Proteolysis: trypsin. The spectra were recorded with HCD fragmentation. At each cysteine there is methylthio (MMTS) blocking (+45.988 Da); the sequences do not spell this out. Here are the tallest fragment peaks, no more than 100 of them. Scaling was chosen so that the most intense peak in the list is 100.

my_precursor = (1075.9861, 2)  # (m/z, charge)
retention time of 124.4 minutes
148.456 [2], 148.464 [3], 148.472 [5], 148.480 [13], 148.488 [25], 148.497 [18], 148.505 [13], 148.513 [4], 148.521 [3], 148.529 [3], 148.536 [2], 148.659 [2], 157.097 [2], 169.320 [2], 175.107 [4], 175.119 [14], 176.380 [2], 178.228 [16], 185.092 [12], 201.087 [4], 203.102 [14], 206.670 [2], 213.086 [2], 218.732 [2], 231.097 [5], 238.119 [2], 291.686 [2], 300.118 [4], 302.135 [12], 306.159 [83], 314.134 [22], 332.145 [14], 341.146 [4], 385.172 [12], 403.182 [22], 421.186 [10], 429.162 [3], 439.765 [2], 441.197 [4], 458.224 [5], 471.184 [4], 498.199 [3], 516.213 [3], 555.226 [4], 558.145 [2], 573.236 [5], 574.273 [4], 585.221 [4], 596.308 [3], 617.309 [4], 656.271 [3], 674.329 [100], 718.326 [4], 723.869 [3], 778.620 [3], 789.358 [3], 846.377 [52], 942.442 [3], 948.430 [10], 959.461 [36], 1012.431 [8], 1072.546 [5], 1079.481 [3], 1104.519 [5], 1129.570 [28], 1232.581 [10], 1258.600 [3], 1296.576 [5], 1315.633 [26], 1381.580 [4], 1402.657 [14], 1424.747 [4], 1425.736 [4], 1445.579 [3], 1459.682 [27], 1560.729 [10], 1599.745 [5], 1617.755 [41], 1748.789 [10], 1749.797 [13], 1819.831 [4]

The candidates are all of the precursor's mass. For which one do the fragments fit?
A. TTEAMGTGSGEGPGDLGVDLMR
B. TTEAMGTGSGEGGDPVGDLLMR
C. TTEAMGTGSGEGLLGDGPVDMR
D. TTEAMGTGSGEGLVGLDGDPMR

TTEAMGTGSGEGLLGDGPVDMR (C). Count the b and y ions that match: 15 for A, 15 for B, 21 for C and 16 for D.

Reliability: 0.99
Fragment assignments: 674.329: y6; 306.159: y2; 846.377: y8; 1617.755: y17; 959.461: y9; 1129.570: y11; 1459.682: y15; 1315.633: y13; 314.134: b3-H2O; 403.182: b4; 175.119: y1; 1402.657: y14; 332.145: b3; 203.102: b2; 1749.797: y18 isotope; 302.135: internal TEA; 385.172: b4-H2O; 185.092: b2-H2O; 1560.729: y16; 1748.789: y18; 421.186: y3; 1072.546: y10; 1599.745: y17-H2O; 231.097: internal TE; 573.236: b6-H2O; 617.309: y5; 175.107: a2; 201.087: internal EA; 1819.831: y19; 789.358: y7; 942.442: y9-NH3; 1258.600: y12; 516.213: b5-H2O; 213.086: internal TE-H2O